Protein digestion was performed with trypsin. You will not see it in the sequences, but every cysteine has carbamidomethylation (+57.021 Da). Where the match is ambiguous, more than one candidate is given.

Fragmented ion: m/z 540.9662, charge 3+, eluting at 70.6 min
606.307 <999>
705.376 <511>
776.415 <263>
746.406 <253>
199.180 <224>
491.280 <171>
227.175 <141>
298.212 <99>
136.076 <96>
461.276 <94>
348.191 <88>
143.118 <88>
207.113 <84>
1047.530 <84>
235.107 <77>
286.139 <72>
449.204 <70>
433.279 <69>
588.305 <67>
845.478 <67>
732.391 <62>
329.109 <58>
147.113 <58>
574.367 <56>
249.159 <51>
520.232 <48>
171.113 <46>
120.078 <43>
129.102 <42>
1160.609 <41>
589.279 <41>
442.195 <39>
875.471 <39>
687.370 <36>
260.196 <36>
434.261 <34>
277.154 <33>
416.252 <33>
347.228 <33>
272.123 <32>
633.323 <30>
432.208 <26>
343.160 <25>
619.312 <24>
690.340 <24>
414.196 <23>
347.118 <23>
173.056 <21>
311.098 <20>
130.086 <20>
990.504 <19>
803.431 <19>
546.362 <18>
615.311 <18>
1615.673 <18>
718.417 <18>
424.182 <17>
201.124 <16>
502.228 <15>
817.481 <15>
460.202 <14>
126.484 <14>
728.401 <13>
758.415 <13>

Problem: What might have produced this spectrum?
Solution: LLAYLGDVAVN(deam)GSSIK
Probability correct: 99%

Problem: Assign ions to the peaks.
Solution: [(129.102, "y1-H2O"), (130.086, "y1-NH3"), (136.076, "imm. Y"), (143.118, "internal-LG-CO"), (147.113, "y1"), (171.113, "internal-LG"), (173.056, "internal-GD"), (199.180, "a2"), (201.124, "internal-SI"), (207.113, "internal-AY-CO"), (227.175, "b2"), (235.107, "internal-AY"), (249.159, "internal-YL-CO"), (260.196, "y2"), (272.123, "internal-GDV"), (277.154, "internal-YL"), (286.139, "internal-LGD"), (298.212, "b3"), (343.160, "internal-GDVA"), (347.118, "internal-N(deam)GSS"), (347.228, "y3"), (348.191, "internal-LAY"), (416.252, "y4-H2O"), (433.279, "a4"), (434.261, "y4"), (449.204, "internal-YLGD"), (461.276, "b4"), (491.280, "y5"), (588.305, "y6-H2O"), (589.279, "y6-NH3"), (606.307, "y6"), (687.370, "y7-H2O"), (705.376, "y7"), (718.417, "a7"), (728.401, "b7-H2O"), (746.406, "b7"), (776.415, "y8"), (817.481, "a8"), (845.478, "b8"), (875.471, "y9"), (990.504, "y10"), (1047.530, "y11"), (1160.609, "y12")]

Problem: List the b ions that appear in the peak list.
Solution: b2, b3, b4, b7 and b8.